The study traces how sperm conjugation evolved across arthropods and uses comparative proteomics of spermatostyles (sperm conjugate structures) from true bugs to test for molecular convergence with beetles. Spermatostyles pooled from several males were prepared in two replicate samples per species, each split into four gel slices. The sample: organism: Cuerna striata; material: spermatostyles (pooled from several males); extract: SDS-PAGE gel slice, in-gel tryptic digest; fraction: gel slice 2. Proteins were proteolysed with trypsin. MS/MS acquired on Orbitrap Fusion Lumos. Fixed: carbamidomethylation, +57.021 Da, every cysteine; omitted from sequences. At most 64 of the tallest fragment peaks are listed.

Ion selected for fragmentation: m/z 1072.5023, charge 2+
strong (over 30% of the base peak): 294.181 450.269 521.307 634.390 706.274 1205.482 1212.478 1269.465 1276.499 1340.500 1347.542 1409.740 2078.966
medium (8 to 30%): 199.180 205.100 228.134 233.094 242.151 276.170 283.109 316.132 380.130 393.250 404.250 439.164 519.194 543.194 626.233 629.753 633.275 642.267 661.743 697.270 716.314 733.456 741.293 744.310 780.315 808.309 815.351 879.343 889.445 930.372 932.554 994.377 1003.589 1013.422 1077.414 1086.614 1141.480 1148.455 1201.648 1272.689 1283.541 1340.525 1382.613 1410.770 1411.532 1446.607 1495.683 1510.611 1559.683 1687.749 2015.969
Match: TMM[Oxidation]YQHADM[Oxidation]AGAAVIAGVFK
Match confidence: very strong
Mods: oxidation on M3 and oxidation on M9
Elemental formula: C93H146N24O28S3
Calculated monoisotopic mass: 2142.9901 Da
Precursor mass error: -0.0 ppm
Neutral mass: 2142.990 Da
Residues the ladder does not order: T1-M2, Q5-H6, F19-K20
Assigned peaks: y2 = 294.181, y3 = 393.250, y4 = 450.269, y5 = 521.307, y6 = 634.390, y7 = 733.456, y10 = 932.554, y11 = 1003.589, b2 = 233.094, b3 = 380.130, b4 = 543.194, b6 = 808.309, b7 = 879.343, b8 = 994.377, b11 = 1269.465, b12 = 1340.500, b13 = 1411.532, b13^2+ = 706.274, b14 = 1510.611, y2-18 = 276.170, y13-64 = 1201.648, y14-64 = 1272.689, y15-64 = 1409.740, b3-64 = 316.132, b6-64 = 744.310, b7-64 = 815.351, b8-64 = 930.372, b9-64 = 1077.414, b11-18^2+ = 626.233, b12-64 = 1276.499, b12-18^2+ = 661.743, b13-64 = 1347.542, b13-18^2+ = 697.270, b14-64 = 1446.607, b15-64 = 1559.683, b17-64 = 1687.749, a2 = 205.100, a6 = 780.315, AGV internal = 228.134, AAV internal = 242.151, M[Oxidation]YQ internal = 439.164